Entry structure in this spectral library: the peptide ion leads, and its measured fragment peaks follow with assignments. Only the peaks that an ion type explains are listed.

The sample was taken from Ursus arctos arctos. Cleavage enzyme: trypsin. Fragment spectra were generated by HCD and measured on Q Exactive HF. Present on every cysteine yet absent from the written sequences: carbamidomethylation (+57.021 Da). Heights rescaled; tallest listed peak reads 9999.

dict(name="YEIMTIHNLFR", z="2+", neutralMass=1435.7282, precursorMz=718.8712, Mz=[102.055,104.053,110.072,120.081,136.076,175.119,265.119,293.113,343.691,406.198,475.219,516.277,549.311,686.375,799.462,900.506,1031.550,1144.635], height=[918,844,4112,8593,9999,3700,3803,7389,902,1331,3892,926,1202,4279,2064,4463,4731,2071], annotation=["immonium E","immonium M","immonium H","immonium F","immonium Y","y1+","a2+","b2+","y5++","b3+","internal-EIMT","y8++","y4+","y5+","y6+","y7+","y8+","y9+"])
Estimated probability: 0.99

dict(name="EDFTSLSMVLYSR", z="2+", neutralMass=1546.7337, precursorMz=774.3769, Mz=[120.081,136.076,173.128,175.119,183.113,201.123,217.082,221.129,227.066,231.115,235.107,245.077,245.124,249.123,262.151,263.102,318.147,374.133,392.146,408.185,425.213,431.229,475.184,538.299,562.216,637.369,768.407,855.440,968.525,1037.542,1038.540,1055.556,1156.601,1303.674], height=[7719,1977,1187,1881,411,1467,925,861,1515,743,748,3432,482,871,1300,530,932,865,751,439,2335,553,1238,2600,514,2641,3047,9999,4321,416,439,7099,4272,817], annotation=["immonium F","immonium Y","internal-SL-CO","y1+","internal-SL-H2O","internal-SL","a2+","internal-FT-CO","b2-H2O+","internal-MV","internal-DF-CO","b2+","y2-NH3+","internal-FT","y2+","internal-DF","internal-SMV","b3-H2O+","b3+","y3-NH3+","y3+","internal-LSMV","b4-H2O+","y4+","b5-H2O+","y5+","y6+","y7+","y8+","y9-H2O+","y9-H2O+ iso1","y9+","y10+","y11+"])
Estimated probability: 0.99

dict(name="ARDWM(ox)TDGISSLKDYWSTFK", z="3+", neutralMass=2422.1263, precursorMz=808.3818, Mz=[240.134,258.145,294.182,395.229,482.261,537.769,668.341,676.287,681.335,766.396,787.051,796.877,828.365,831.409,892.364,946.431,949.383,998.469,1034.481,1062.466,1074.528,1274.654,1321.616,1349.620,1361.680], height=[2172,2178,4046,2687,3200,2481,2905,2526,3204,2876,8485,2973,3255,4402,5087,9999,7978,2487,2169,4788,8750,2829,2619,3516,5181], annotation=["internal-GIS-H2O","internal-GIS","y2+","y3+","y4+","y8++","y5+","b5+","y11++","y13++","precursor-CH4SO+++","b14++","b7-CH4SO+","y6+","b7+","y7+","b8+","b9-CH4SO+","a9+","b9+","y8+","y10+","a12+","b12+","y11+"])
Estimated probability: 0.98

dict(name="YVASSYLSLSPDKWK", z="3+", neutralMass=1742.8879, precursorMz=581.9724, Mz=[129.102,130.087,136.076,147.113,159.077,159.091,171.113,173.128,185.092,201.123,223.108,235.144,251.102,263.139,320.125,333.193,338.134,341.183,409.172,428.214,461.288,527.262,673.367,741.382,760.399,873.482,942.498,960.516,1073.601], height=[1540,518,9999,619,374,272,340,596,281,366,438,3864,293,835,491,536,231,1041,342,494,673,407,1640,590,1837,705,257,2798,1255], annotation=["y1-H2O+","y1-NH3+","immonium Y","y1+","internal-AS","immonium W","internal-VA","internal-LS-CO","internal-SP","internal-LS","internal-SY-CO","a2+","internal-SY","b2+","internal-SSY-H2O","y2+","internal-SSY","internal-PDK","internal-ASSY","internal-SPDK","y3+","internal-PDKW","y5+","y13++","y6+","y7+","y8-H2O+","y8+","y9+"])
Estimated probability: 0.99